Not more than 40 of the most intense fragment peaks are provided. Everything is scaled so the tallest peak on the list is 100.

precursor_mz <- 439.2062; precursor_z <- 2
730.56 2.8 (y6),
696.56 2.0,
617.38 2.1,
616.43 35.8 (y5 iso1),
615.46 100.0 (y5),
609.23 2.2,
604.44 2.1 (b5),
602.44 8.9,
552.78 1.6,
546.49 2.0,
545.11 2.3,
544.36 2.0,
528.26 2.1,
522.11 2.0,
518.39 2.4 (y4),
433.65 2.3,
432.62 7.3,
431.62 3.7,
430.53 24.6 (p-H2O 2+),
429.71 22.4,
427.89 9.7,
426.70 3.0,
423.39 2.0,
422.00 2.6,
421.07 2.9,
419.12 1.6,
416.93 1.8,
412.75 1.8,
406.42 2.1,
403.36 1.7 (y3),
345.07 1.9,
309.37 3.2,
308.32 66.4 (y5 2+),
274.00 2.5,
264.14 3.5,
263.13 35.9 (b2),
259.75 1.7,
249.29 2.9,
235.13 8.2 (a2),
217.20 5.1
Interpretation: FDPDEVR, probability 0.95
Mods: none
Formula: C38H56N10O14
Theoretical neutral mass: 876.3977 Da
Backbone bonds with an ion: 5 of 6
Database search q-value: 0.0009
From protein: ATP synthase F1 complex delta/epsilon subunit N-terminal domain-containing protein (SELMODRAFT_166842, D8R026)
Location: 169-175
Species: Selaginella moellendorffii
Residues the ladder does not order: V6-R7

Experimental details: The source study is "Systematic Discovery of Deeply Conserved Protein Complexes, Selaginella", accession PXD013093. Sample from Selaginella moellendorffii. Conditions of this sample: run type: fraction series; material: green tissue; extract: native protein extract, size exclusion chromatography; fraction: SEC fraction 04. The sample was digested using trypsin. Measurements were performed with Orbitrap Fusion Lumos as the instrument. The fragment scans are low resolution (about ±0.5 m/z).